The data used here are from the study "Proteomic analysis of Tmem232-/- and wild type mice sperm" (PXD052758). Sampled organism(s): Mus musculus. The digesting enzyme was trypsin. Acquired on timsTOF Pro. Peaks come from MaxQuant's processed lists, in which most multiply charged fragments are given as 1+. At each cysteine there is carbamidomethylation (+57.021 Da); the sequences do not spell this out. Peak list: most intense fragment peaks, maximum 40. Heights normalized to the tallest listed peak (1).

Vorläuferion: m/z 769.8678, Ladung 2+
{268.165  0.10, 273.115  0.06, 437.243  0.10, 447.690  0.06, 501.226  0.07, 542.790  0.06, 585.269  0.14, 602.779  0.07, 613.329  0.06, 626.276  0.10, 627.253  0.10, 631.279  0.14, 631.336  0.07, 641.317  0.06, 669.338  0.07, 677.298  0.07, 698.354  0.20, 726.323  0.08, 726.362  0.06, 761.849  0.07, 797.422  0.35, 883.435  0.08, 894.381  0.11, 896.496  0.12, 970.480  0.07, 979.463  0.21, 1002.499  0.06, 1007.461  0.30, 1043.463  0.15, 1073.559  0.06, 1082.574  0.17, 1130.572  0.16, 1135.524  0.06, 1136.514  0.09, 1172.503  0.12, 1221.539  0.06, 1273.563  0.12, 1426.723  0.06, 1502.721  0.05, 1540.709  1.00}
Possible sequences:
1. HDLTCVN[Ammonia-loss]ALQSGQI (40%)
2. anything else (60%)
Measured neutral mass: 1537.721 Da
Annotated peaks: 627.253 = b5, 726.323 = b6, 894.381 = b8, 447.690 = b8^2+, 1007.461 = b9, 1135.524 = b10, 602.779 = b11-H2O^2+, 631.279 = b12-H2O^2+, 979.463 = a9